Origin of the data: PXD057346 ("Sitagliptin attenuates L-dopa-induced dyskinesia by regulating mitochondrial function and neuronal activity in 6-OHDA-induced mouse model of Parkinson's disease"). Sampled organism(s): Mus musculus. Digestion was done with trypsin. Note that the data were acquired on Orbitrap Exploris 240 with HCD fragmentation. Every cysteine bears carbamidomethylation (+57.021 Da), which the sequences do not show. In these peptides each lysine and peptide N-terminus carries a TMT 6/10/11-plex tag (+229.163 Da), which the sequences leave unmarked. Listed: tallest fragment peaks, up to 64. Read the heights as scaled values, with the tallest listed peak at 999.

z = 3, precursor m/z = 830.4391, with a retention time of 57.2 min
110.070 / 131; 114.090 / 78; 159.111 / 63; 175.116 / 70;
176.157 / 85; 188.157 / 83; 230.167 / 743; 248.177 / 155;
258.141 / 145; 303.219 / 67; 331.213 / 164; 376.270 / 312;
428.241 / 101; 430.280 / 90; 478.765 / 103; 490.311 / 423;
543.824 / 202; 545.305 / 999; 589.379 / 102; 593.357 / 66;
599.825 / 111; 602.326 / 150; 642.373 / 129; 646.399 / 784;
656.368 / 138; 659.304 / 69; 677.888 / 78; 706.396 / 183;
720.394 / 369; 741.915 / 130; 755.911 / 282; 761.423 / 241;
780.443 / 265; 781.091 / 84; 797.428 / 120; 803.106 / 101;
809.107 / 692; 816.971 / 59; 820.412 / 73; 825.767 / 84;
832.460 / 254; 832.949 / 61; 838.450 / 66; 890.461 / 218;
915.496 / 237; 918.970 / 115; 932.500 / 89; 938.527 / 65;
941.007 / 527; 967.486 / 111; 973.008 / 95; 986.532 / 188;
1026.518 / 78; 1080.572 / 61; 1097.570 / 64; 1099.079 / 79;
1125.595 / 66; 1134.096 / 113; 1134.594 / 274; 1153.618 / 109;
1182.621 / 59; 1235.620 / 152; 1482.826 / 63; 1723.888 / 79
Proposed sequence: TVDGPRELTLQAM(+15.99)ADGVNK 99%
Elemental formula: C100[13C]8H183N27[15N]2O35S
Source protein: Neuroendocrine convertase 2 (Pcsk2, P21661)
Position in protein: 276-294
Stretches of unproven order: P5-R6, E7-T9
Peak assignments: 230.167 tag ion; 303.219 a1; 331.213 b1; 376.270 y1; 428.241 b6(2+); 430.280 b2; 490.311 y2; 545.305 b3; 589.379 y3; 599.825 b9(2+); 602.326 b4; 646.399 y4; 656.368 b10(2+); 720.394 b11(2+); 755.911 b12(2+); 761.423 y5; 809.107 p-CH4SO(3+); 832.460 y6; 838.450 b6-NH3; 915.496 y7-CH4SO; 941.007 y16-CH4SO(2+); 967.486 b7-NH3; 973.008 y16(2+); 986.532 y8-CH4SO; 1080.572 b8-NH3